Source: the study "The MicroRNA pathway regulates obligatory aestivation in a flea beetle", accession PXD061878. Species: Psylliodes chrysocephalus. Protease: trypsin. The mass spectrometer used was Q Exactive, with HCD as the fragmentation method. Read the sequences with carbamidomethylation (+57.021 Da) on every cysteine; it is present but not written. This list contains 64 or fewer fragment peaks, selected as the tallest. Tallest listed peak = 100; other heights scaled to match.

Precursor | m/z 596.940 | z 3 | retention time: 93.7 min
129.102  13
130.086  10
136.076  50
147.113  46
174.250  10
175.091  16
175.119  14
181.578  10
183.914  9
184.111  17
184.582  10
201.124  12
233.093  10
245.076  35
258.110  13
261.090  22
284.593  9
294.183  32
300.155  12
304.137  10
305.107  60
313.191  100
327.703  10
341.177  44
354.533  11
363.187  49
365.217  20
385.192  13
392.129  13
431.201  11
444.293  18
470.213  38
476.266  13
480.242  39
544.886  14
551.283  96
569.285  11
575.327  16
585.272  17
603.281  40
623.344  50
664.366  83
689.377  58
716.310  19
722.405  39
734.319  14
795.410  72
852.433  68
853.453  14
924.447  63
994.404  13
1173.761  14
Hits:
- MATVAEMMEMLADAFK: 99%
PTMs: none; Molecular formula: C76H125N17O24S4; Monoisotopic mass: 1787.7966 Da; Share of listed intensity explained: 46%; Bond coverage: 11 of 15; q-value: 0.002; Source protein: Ubiquitin carboxyl-terminal hydrolase 7 (PSYICH_LOCUS1985, A0A9P0CJ07); Location: 617-632; Protein's organism: Psylliodes chrysocephalus; Measured neutral mass: 1787.798 Da; Order not shown by the fragments: M1-T3, V4-E6
Fragment matches:
m/z 129.102: y1-18
m/z 130.086: y1-17
m/z 147.113: y1
m/z 175.091: a2
m/z 201.124: internal-TV
m/z 233.093: internal-EM-28
m/z 258.110: internal-ADA
m/z 261.090: internal-EM
m/z 294.183: y2
m/z 300.155: internal-VAE
m/z 304.137: b3
m/z 365.217: y3
m/z 385.192: b4-18
m/z 392.129: internal-EMM
m/z 480.242: y4
m/z 551.283: y5
m/z 585.272: b6-18
m/z 603.281: b6
m/z 664.366: y6
m/z 716.310: b7-18
m/z 734.319: b7
m/z 795.410: y7
m/z 924.447: y8
m/z 994.404: b9